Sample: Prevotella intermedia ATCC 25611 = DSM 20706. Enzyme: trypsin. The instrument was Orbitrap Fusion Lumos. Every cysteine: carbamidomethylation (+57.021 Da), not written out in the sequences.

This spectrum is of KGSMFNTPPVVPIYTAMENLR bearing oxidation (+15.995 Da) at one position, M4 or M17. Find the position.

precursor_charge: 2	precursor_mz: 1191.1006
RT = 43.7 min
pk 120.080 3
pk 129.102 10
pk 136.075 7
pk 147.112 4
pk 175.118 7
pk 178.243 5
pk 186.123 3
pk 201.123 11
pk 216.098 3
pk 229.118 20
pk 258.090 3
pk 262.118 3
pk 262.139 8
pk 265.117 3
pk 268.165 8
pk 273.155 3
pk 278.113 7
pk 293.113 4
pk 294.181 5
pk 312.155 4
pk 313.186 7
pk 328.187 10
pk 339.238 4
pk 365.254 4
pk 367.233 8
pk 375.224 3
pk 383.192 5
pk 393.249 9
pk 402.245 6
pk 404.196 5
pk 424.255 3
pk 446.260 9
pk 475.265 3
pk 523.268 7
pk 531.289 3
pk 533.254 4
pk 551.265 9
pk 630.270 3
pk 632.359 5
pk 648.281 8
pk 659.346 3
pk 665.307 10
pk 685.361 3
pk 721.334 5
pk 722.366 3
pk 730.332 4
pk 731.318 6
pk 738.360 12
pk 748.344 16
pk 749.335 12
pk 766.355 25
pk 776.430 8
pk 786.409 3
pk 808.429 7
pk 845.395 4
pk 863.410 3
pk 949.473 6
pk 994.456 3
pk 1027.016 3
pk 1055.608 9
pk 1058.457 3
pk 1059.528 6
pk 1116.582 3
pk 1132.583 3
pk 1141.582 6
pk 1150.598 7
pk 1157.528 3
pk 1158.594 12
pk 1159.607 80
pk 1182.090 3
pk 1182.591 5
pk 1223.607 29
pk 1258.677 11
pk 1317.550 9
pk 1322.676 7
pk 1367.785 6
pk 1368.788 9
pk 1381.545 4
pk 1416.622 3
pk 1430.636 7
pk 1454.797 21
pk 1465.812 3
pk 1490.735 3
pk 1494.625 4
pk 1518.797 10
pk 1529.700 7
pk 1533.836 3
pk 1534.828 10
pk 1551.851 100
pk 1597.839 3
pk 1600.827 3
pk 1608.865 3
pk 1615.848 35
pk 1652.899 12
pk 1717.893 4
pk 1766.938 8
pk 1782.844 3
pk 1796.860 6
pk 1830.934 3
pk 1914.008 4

Agreement with b7 at 766.355, y10 at 1223.607 and y14 at 1615.848 is found for M17 but not for M4. Position of the modification: M17. Written out: KGSMFNTPPVVPIYTAM[Oxidation]ENLR.

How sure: 0.99
Interpreted peaks:
ion	m/z
y1	175.118
y3	402.245
y4	531.289
y10	1223.607
y11	1322.676
y13	1518.797
y14	1615.848
y14(2+)	808.429
y16	1830.934
b2	186.123
b3	273.155
b4	404.196
b5	551.265
b6	665.307
b7	766.355
b8	863.410
b10	1059.528
b11	1158.594
y6-CH4SO	685.361
y7-CH4SO	786.409
y8-CH4SO	949.473
y10-CH4SO	1159.607
y11-CH4SO	1258.677
y13-CH4SO	1454.797
y14-CH4SO	1551.851
y14-H2O	1597.839
y14-CH4SO(2+)	776.430
y15-CH4SO	1652.899
y16-CH4SO	1766.938
y17-CH4SO	1914.008
b5-H2O	533.254
b6-NH3	648.281
b7-H2O	748.344
b7-NH3	749.335
b8-H2O	845.395
a5	523.268
a7	738.360
precursor-H2O(2+)	1182.090
precursor-NH3(2+)	1182.591
int PPV	294.181
int PPVV	393.249
F immonium	120.080
Y immonium	136.075
Likely interfering peptide: DIVYNYEDPSKPINVSVAIDK (2+, m/z 1190.11): y1 147.112, b2 229.118, y2 262.139, b3 328.187, y3 375.224, y4 446.260, y6 632.359, y10 1055.608, y13 1367.785